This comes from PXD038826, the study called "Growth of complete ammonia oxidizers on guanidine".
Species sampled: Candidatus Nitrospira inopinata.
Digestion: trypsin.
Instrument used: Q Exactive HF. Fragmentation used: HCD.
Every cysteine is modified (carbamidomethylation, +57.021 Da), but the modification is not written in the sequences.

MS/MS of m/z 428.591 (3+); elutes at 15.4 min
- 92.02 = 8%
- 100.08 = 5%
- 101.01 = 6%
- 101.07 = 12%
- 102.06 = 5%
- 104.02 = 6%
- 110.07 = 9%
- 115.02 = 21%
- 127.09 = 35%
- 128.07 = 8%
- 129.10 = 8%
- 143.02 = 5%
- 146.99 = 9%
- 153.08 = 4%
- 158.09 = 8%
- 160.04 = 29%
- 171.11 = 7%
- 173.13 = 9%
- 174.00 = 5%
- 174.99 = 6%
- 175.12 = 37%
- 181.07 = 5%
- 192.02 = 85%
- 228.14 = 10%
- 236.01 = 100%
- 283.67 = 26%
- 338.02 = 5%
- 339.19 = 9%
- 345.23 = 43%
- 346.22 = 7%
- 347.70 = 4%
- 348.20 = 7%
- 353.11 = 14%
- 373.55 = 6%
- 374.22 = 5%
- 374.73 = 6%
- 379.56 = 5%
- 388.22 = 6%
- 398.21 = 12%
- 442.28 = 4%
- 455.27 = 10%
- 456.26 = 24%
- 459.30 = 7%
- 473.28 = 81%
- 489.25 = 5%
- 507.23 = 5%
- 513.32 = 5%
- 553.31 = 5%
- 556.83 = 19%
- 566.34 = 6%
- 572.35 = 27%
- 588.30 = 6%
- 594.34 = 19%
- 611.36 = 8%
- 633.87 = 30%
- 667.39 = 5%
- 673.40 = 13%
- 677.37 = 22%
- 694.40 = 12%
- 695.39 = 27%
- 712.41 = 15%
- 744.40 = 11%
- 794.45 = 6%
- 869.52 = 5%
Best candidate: K[+43.0058]SRPVTVQGLR (prob. 50%); alternatively [+43.0058]-KSRPVTVQGLR (prob. 35%)
These differ only in where the modification sits.
Protein match: Putative Ferredoxin-NADP(+) reductase (NITINOP_2791, A0A0S4KTH1)
Organism: Candidatus Nitrospira
Precursor neutral mass: 1282.751 Da
What each peak is under the best match:
- 92.02 = 8% = ?
- 100.08 = 5% = ?
- 101.01 = 6% = ?
- 101.07 = 12% = Imm-Q
- 102.06 = 5% = ?
- 104.02 = 6% = ?
- 110.07 = 9% = ?
- 115.02 = 21% = ?
- 127.09 = 35% = ?
- 128.07 = 8% = ?
- 129.10 = 8% = ?
- 143.02 = 5% = ?
- 146.99 = 9% = ?
- 153.08 = 4% = ?
- 158.09 = 8% = y1-NH3
- 160.04 = 29% = ?
- 171.11 = 7% = ?
- 173.13 = 9% = ?
- 174.00 = 5% = ?
- 174.99 = 6% = ?
- 175.12 = 37% = y1
- 181.07 = 5% = ?
- 192.02 = 85% = ?
- 228.14 = 10% = ?
- 236.01 = 100% = ?
- 283.67 = 26% = ?
- 338.02 = 5% = ?
- 339.19 = 9% = ?
- 345.23 = 43% = y3
- 346.22 = 7% = ?
- 347.70 = 4% = b6-H2O^2
- 348.20 = 7% = b6-NH3^2
- 353.11 = 14% = ?
- 373.55 = 6% = ?
- 374.22 = 5% = ?
- 374.73 = 6% = ?
- 379.56 = 5% = ?
- 388.22 = 6% = ?
- 398.21 = 12% = b3-NH3
- 442.28 = 4% = ?
- 455.27 = 10% = y4-H2O
- 456.26 = 24% = y4-NH3
- 459.30 = 7% = ?
- 473.28 = 81% = y4
- 489.25 = 5% = ?
- 507.23 = 5% = ?
- 513.32 = 5% = y9^2
- 553.31 = 5% = ?
- 556.83 = 19% = y10^2
- 566.34 = 6% = ?
- 572.35 = 27% = y5
- 588.30 = 6% = ?
- 594.34 = 19% = b5-NH3
- 611.36 = 8% = b5
- 633.87 = 30% = ?
- 667.39 = 5% = ?
- 673.40 = 13% = y6
- 677.37 = 22% = ?
- 694.40 = 12% = b6-H2O
- 695.39 = 27% = b6-NH3
- 712.41 = 15% = b6
- 744.40 = 11% = ?
- 794.45 = 6% = b7-NH3
- 869.52 = 5% = y8